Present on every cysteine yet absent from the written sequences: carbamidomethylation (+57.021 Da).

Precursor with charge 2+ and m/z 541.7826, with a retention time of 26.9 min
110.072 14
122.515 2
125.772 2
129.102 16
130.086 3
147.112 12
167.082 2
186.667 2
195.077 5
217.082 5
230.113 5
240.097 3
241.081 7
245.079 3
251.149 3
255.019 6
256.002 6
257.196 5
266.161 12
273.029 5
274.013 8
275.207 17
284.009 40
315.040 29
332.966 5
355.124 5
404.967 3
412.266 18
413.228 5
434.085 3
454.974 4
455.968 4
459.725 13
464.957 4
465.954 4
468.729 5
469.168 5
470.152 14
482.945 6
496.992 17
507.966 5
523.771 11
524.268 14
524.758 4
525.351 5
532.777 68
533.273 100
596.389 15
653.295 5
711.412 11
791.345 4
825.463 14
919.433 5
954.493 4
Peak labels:
- 110.072: H immonium
- 129.102: y1-H2O
- 130.086: y1-NH3
- 147.112: y1
- 230.113: a2
- 240.097: b2-H2O
- 241.081: b2-NH3
- 251.149: int. LH
- 257.196: y2-H2O
- 266.161: int. HK
- 275.207: y2
- 355.124: b3-NH3
- 412.266: y3
- 413.228: y7 2+
- 459.725: b8-H2O 2+
- 468.729: b8 2+
- 469.168: b4-H2O
- 470.152: b4-NH3
- 525.351: y4
- 532.777: p-H2O 2+
- 533.273: p-NH3 2+
- 596.389: y5
- 653.295: b6-H2O
- 711.412: y6
- 825.463: y7
- 919.433: b8-NH3
- 954.493: y8
Hits:
1. QENDALHKK, probability 0.99
PTMs: none; Elemental formula: C45H75N15O16; Precursor error: -0.9 ppm; Share of listed intensity explained: 66%; Stretches of unproven order: none

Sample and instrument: The origin of the sample is Homo sapiens. The data were collected using HCD fragmentation.